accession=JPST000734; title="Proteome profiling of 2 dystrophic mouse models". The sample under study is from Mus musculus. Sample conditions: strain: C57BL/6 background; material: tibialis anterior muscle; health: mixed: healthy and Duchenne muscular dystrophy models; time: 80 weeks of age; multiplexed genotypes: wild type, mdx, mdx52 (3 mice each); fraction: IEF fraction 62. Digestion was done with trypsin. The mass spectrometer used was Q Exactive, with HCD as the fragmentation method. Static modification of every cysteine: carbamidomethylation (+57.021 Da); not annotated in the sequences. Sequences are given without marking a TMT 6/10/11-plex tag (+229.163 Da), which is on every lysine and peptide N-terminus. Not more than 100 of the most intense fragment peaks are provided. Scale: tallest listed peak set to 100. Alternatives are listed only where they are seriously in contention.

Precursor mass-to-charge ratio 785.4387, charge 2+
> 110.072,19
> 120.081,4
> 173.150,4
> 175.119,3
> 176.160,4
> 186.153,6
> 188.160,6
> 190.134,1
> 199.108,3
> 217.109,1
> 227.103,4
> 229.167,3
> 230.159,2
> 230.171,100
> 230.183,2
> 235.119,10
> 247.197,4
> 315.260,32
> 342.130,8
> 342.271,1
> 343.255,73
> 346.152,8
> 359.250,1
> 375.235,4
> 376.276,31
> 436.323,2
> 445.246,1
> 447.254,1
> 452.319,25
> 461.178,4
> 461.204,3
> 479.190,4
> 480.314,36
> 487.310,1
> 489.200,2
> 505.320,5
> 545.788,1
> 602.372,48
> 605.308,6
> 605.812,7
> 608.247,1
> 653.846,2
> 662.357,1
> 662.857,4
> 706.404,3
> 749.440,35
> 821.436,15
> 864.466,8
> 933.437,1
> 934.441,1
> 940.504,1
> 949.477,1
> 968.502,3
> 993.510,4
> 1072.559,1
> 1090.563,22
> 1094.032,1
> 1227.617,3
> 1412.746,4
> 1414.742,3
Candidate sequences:
1. LHPEDFPEK (very high, 99%)
Error: +1.5 ppm; Intensity explained: 87%; Backbone bonds with an ion: 8 of 8; Order taken from the database: none
Peak identities:
110.072,imm H
120.081,imm F
199.108,int(PE-28)
227.103,int(PE)
230.171,tag ion
235.119,int(HP)
315.260,a1
342.130,int(PED)
343.255,b1
359.250,y1-17
376.276,y1
452.319,a2
479.190,int(HPED)
480.314,b2
487.310,y2-18
489.200,int(PEDF)
505.320,y2
545.788,y7^2
602.372,y3
605.308,y8-18^2
605.812,y8-18^2 M+1
706.404,b4
749.440,y4
821.436,b5
864.466,y5
940.504,a6
968.502,b6
993.510,y6
1072.559,y7-18
1090.563,y7
1227.617,y8